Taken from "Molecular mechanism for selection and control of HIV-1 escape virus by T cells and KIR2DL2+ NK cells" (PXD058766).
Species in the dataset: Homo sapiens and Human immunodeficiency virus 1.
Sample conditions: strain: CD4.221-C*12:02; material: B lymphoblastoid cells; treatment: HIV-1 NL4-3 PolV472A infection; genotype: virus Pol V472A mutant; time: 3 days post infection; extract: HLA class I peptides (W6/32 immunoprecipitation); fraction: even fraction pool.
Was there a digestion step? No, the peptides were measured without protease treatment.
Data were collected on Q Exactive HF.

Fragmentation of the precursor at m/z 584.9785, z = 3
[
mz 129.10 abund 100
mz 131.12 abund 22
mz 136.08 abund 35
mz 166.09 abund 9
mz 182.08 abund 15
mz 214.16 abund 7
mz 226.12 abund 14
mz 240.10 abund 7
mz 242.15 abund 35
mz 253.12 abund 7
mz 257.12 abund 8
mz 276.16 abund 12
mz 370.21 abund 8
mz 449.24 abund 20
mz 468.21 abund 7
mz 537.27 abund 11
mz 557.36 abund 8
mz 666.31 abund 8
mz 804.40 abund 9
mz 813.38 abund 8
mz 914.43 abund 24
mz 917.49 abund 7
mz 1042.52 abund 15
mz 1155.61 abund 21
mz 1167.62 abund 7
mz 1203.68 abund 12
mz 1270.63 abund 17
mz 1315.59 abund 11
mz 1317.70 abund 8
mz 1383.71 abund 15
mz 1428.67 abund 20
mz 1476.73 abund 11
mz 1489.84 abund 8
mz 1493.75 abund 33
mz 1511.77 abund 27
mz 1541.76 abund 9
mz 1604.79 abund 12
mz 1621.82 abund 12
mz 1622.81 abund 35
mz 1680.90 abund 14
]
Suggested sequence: IQQLDLKTFEFNKE (99%)
PTMs: none | Formula: C80H125N19O25 | Monoisotopic mass: 1751.9094 Da | Share of listed intensity explained: 39% | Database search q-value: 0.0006 | From protein: Toll-like receptor 10 (TLR10, Q9BXR5) | Organism: Homo sapiens | Measured neutral mass: 1751.914 Da | Stretches of unproven order: I1-Q2, F11-N12, K13-E14
Matched peaks:
mz,ion
1622.81,y13-NH3
242.15,b2
1511.77,y12
914.43,y7
1155.61,y9
1270.63,y10
1383.71,y11
1042.52,y8
276.16,y2
1621.82,y13-H2O
537.27,y4
666.31,y5
813.38,y6
370.21,b3
257.12,internal-QQ
214.16,a2